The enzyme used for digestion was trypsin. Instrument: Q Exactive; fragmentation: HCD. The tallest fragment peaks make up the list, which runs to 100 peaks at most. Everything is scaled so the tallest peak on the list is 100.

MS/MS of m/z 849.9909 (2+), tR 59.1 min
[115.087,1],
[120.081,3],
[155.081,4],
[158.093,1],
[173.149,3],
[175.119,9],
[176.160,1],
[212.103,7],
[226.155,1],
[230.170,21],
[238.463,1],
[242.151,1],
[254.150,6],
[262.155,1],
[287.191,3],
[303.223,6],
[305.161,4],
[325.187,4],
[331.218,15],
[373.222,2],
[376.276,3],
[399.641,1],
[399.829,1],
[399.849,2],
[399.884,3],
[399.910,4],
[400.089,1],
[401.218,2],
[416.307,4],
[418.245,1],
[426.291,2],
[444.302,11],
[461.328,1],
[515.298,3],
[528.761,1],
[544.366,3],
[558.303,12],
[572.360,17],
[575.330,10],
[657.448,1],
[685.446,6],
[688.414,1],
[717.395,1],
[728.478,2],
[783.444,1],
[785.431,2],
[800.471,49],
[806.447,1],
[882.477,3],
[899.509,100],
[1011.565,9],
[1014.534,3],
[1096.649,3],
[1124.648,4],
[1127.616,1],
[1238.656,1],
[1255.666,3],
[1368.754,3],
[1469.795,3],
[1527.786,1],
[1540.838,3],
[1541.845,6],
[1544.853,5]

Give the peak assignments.
175.12 = y1 | 575.33 = y5 | 688.41 = y6 | 899.51 = y8 | 1014.53 = y9 | 1127.62 = y10 | 1368.75 = y12 | 331.22 = b1 | 444.30 = b2 | 572.36 = b3 | 685.45 = b4 | 800.47 = b5 | 1011.57 = b7 | 1124.65 = b8 | 158.09 = y1-NH3 | 305.16 = y2-NH3 | 558.30 = y5-NH3 | 785.43 = y7-NH3 | 882.48 = y8-NH3 | 1238.66 = y11-NH3 | 426.29 = b2-H2O | 783.44 = b5-NH3 | 303.22 = a1 | 416.31 = a2 | 544.37 = a3 | 657.45 = a4 | 1096.65 = a8 | 155.08 = internal PG | 212.10 = internal PN | 242.15 = internal LQ | 254.15 = internal PGV | 325.19 = internal PNI | 401.22 = internal PGVF | 120.08 = Imm-F | 230.17 = whole tag

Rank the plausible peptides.
1. (+229.16)-TLQLDPNIPGVFR [0.99]

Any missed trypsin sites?
No missed sites.

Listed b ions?
b1, b2, b3, b4, b5, b7 and b8.